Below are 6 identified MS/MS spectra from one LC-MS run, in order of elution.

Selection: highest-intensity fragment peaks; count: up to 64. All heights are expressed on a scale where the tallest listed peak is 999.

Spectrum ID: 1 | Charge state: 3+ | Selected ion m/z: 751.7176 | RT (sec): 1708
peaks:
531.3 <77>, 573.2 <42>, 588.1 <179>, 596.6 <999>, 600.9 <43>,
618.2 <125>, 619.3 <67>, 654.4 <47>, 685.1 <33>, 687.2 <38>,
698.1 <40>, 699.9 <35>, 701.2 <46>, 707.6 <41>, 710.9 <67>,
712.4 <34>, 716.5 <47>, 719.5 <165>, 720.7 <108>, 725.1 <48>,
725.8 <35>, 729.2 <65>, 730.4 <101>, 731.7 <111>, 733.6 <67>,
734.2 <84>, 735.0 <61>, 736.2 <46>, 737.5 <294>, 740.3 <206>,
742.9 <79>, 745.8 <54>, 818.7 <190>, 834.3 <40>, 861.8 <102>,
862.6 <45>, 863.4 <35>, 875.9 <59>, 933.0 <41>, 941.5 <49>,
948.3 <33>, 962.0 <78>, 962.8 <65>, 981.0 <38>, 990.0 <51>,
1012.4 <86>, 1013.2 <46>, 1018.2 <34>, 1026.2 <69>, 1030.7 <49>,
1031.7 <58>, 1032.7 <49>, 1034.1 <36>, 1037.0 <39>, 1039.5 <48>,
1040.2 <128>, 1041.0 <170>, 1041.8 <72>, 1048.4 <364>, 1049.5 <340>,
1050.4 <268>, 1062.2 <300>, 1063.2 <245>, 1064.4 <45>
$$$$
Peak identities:
596.6,y8^2+
861.8,y13^2+
531.3,b3 +(+229.16)-TAE
834.3,b6 +SES
1062.2,b8 +LD
1040.2,b15^2+
618.2,y5 or b4
818.7,b11^2+ or y12^2+
1063.2,b8 13C
Peptide call: (+229.16)-TAESESLDSK(+229.16)ENNNTR
Est. probability: 0.98
Bond coverage: 4 of 15; Observed mass: 2252.131 Da

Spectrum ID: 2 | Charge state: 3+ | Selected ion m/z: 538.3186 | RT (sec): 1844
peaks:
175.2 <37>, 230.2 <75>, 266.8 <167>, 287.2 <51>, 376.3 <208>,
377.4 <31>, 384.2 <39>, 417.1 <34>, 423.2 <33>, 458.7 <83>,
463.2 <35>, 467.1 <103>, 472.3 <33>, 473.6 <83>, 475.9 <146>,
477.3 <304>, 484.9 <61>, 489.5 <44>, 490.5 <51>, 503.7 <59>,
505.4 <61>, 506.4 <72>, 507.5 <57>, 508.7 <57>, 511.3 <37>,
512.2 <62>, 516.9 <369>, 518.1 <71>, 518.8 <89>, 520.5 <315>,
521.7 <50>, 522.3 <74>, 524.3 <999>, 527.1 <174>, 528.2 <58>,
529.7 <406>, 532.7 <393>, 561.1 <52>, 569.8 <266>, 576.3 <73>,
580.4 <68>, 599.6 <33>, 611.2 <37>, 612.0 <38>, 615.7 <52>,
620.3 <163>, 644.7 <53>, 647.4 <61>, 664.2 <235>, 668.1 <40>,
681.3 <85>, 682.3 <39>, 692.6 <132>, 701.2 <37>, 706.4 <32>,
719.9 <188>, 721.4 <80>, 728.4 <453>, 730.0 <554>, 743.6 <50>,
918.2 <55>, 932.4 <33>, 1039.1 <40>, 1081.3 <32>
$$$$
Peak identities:
175.2,y1 +R
266.8,y2^2+ +K(+229.16)
932.4,y6
467.1,y6^2+
516.9,y7^2+ +T
664.2,y10^2+ +PPV
287.2,b1 +(+229.16)-G
384.2,b2 +P
580.4,b4 +PV
681.3,b5 +T
719.9,b10^2+
682.3,b5 13C
Peptide call: (+229.16)-GPPVTPSSEK(+229.16)R
Est. probability: 0.90
Bond coverage: 6 of 10; Observed mass: 1611.934 Da

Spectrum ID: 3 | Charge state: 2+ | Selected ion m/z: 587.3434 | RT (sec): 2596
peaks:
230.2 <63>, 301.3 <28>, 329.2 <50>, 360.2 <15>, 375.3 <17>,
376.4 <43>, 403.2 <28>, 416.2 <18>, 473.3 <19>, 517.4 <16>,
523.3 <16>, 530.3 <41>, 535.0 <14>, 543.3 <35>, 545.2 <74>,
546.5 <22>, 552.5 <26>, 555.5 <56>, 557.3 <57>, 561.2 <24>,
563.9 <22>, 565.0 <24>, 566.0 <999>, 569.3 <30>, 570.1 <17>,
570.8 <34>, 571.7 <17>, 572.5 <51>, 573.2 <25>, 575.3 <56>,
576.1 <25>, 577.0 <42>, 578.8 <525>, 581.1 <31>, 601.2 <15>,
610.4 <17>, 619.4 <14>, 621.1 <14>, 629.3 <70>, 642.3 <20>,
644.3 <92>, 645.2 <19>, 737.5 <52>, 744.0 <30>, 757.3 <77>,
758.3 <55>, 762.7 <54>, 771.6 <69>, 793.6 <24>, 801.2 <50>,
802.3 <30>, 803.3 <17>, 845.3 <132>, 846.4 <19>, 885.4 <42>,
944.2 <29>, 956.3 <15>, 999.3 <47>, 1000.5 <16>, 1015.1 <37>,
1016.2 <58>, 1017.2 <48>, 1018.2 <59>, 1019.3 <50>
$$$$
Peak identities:
530.3,y4
629.3,y5 +V
845.3,y7 +SE
329.2,b1 +(+229.16)-V
545.2,b3 +SE
644.3,b4 +V
757.3,b5 +L
885.4,b6 +Q
645.2,b4 13C
846.4,y7 13C
Peptide call: (+229.16)-VSEVLQNR
Est. probability: 0.99
Bond coverage: 5 of 7; Observed mass: 1172.672 Da

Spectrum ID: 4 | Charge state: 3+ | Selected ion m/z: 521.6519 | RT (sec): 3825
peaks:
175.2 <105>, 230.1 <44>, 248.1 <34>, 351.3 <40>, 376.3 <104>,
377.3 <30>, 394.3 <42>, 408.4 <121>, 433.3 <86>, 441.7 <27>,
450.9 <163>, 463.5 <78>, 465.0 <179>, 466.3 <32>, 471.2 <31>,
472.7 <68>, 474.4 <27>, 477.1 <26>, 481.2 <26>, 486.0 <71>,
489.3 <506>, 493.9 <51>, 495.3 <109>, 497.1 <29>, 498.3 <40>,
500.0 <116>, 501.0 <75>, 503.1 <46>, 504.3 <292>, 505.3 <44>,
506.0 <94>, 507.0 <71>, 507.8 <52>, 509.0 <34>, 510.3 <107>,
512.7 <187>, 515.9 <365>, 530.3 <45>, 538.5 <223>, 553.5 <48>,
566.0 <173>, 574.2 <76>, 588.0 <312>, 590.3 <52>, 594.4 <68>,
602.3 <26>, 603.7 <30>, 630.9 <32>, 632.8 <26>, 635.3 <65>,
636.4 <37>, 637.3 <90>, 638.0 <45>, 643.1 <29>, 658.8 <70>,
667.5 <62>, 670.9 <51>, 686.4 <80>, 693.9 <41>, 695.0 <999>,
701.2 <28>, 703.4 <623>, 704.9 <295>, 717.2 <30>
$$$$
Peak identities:
175.2,y1 +R
635.3,y5
408.4,b3^2+ +(+229.16)-K(+229.16)NN
465.0,b4^2+ +L
538.5,b5^2+ +F
588.0,b6^2+ +V
637.3,b7^2+ +V
695.0,b8^2+ +D
515.9,precursor-H2O^3+
Peptide call: (+229.16)-K(+229.16)NNLFVVDR
Est. probability: 0.95
Bond coverage: 6 of 8; Observed mass: 1561.934 Da

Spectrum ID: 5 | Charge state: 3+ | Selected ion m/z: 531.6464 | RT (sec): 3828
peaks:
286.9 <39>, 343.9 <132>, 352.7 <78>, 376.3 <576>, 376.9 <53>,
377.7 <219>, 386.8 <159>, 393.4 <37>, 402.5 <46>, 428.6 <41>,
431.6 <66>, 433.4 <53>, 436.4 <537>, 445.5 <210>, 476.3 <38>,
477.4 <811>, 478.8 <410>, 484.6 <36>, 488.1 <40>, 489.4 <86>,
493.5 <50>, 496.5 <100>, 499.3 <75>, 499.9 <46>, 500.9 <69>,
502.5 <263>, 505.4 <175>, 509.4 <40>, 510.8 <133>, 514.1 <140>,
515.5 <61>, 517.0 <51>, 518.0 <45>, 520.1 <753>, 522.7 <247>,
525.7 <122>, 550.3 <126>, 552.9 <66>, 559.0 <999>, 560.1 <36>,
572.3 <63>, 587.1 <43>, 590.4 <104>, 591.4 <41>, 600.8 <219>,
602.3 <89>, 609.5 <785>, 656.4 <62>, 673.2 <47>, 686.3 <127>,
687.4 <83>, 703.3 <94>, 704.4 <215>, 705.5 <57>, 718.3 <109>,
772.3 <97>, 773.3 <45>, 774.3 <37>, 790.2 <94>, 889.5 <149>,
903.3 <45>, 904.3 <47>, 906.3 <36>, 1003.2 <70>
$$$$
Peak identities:
376.3,y1 +K(+229.16)
477.4,y2 +T
590.4,y3 +L
704.4,y4 +N
402.5,y5^2+ +V
496.5,y7^2+ +TS
602.3,b4
703.3,b5 +T
889.5,b7 +SV
445.5,b7^2+
502.5,b8^2+ +N
559.0,b9^2+ +L
609.5,b10^2+ +T
386.8,b6-H2O^2+
436.4,b7-H2O^2+
525.7,precursor-H2O^3+
591.4,y3 13C
705.5,y4 13C
Peptide call: (+229.16)-EGSVTSVNLTK(+229.16)
Est. probability: 0.99
Bond coverage: 7 of 10; Observed mass: 1591.917 Da

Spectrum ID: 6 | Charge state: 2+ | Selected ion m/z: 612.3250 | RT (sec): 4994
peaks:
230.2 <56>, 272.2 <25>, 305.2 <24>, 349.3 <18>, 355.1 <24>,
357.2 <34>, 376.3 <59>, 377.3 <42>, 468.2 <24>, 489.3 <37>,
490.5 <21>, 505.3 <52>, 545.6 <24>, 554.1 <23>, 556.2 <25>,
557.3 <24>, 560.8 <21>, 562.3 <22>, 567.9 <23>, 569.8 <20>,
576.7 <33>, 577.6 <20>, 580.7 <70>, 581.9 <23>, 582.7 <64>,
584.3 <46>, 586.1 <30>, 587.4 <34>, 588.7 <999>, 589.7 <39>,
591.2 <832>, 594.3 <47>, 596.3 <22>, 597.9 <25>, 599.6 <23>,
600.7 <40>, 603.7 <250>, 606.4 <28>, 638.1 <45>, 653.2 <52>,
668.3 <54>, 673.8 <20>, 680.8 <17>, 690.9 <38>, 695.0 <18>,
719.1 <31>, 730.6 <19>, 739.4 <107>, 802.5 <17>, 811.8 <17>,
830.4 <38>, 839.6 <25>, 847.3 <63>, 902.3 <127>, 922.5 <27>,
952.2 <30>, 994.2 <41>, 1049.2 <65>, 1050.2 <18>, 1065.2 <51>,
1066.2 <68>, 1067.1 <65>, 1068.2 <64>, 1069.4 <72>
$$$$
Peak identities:
556.2,y4
847.3,y6 +QY
505.3,b2 +(+229.16)-FQ
668.3,b3 +Y
739.4,b4 +A
902.3,b5 +Y
305.2,y2-NH3
468.2,y3-NH3
830.4,y6-NH3
Peptide call: (+229.16)-FQYAYFR
Est. probability: 0.99
Bond coverage: 5 of 6; Observed mass: 1222.635 Da

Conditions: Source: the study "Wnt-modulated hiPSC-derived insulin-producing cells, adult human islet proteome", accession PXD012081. The sample under study is from Homo sapiens. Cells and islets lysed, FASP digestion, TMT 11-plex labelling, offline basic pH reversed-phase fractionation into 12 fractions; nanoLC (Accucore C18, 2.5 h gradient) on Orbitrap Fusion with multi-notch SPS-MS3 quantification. Recorded for this sample: run type: fraction series; material: hiPSC-derived pancreatic endocrine cells and adult pancreatic islets (mixed in TMT pool); extract: basic pH reversed-phase peptide fraction. Digestion was done with trypsin. Acquisition: CID on Orbitrap Fusion. Fragment tolerance: 0.5 m/z.